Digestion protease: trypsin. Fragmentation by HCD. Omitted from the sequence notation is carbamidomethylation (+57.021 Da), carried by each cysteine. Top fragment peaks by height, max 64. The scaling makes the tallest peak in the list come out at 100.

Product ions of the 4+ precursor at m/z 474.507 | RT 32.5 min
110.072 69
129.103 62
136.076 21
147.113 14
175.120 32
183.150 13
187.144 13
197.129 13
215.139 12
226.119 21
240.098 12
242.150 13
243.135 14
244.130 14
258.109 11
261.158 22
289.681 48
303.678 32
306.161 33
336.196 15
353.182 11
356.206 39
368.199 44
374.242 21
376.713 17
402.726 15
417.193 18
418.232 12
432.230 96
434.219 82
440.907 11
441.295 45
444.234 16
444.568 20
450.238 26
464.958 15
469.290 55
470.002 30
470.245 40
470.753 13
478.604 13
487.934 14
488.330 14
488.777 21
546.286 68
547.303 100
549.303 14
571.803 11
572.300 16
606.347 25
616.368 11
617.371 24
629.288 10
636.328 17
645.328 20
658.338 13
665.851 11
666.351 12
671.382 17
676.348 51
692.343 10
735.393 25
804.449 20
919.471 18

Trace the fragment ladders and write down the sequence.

The uncharged mass of the precursor at m/z 474.507 (4+) is 1893.999 Da.

Reading the y ions from the C-terminus, with water plus a proton (19.018) as the start:
y1 175.120: +156.102 = R
y2 306.161: +131.041 = M
y3 434.219: +128.058 = Q
y4 547.303: +113.084 = L/I
y5 676.348: +129.045 = E
y6 804.449: +128.101 = K
y7 919.471: +115.022 = D
Delta (MH+ - last y): 975.54 = a gap of unknown composition

b series, read from the N-terminus, beginning at a proton (1.007):
b? 356.206: +355.199 = a gap of unknown composition
b? 469.290: +113.084 = L/I
b? 606.347: +137.057 = H
b? 735.393: +129.046 = tentatively E

The complement of y 919.471 lies 241.15 from b 735.393: perhaps L/I + Q (order unknown)

That gives [gap 355.199]LH[gap 129.046][gap 241.15]DKELQMR; these steps do not settle the rest. Any L could be I.

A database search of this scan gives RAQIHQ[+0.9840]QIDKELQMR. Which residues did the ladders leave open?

The gap of 355.199 is RAQ, calculated 355.197.
The gap of 129.046 is Q[+0.9840], calculated 129.043.
The gap of 241.15 is QI, calculated 241.143.
Whole peptide: calculated 1893.984 Da, measured 1893.999.

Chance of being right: 0.98
Fragment matches: 110.072 = Imm-H, 175.120 = y1, 215.139 = internal EL-CO, 242.150 = internal QI, 243.135 = internal EL, 244.130 = internal DK, 258.109 = internal Q[+0.9840]Q, 303.678 = b5^2+, 306.161 = y2, 356.206 = b3, 368.199 = b6^2+, 402.726 = y6^2+, 417.193 = y3-NH3, 432.230 = b7^2+, 434.219 = y3, 441.295 = a4, 450.238 = b11^3+, 469.290 = b4, 470.002 = precursor-H2O^4+, 470.245 = precursor-NH3^4+, 487.934 = b12^3+, 488.777 = b8^2+, 546.286 = b9^2+, 547.303 = y4, 571.803 = y9-H2O^2+, 572.300 = y9-NH3^2+, 606.347 = b5, 636.328 = y10-H2O^2+, 645.328 = y10^2+, 658.338 = y5-H2O, 665.851 = b11-H2O^2+, 666.351 = b11-H2O^2+ iso1, 676.348 = y5, 735.393 = b6, 804.449 = y6, 919.471 = y7